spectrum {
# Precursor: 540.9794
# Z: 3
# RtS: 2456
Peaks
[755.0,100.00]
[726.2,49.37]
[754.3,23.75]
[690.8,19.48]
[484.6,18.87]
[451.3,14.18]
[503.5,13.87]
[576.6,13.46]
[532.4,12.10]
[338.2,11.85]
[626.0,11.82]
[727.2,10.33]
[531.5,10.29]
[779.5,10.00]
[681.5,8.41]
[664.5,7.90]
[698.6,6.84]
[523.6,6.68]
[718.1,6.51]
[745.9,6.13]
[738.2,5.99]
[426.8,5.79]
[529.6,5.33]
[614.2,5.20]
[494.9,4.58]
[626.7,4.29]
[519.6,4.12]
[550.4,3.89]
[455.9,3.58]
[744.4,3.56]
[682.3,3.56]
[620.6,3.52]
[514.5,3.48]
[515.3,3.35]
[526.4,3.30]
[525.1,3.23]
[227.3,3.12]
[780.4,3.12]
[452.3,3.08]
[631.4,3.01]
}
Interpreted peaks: 484.6: y(12)^3, 494.9: y(8)^2, 503.5: y(13)^3, 526.4: y(5)-H2O, 576.6: y(9)^2, 626.0: y(10)^2, 681.5: b(12)^2 or y(11)-H2O^2, 690.8: y(11)^2, 726.2: y(12)^2, 754.3: y(13)^2
Call: IGAEVYHH(+57.02)LKGVIK [unlikely, 35%]; or IGAEVYH(+57.02)HLKGVIK [unlikely, 20%]; or IGAEVYHHLK(+57.02)GVIK [unlikely, 15%]
Positional isomers that this scan does not fully resolve.

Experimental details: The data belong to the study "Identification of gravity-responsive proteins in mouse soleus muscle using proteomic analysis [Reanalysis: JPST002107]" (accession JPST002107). Sampled organism(s): Mus musculus. Proteins were subjected to digestion with trypsin. Mass spectrometer LTQ Orbitrap Elite, fragmentation CID. Fragment m/z values are accurate only to about 0.5.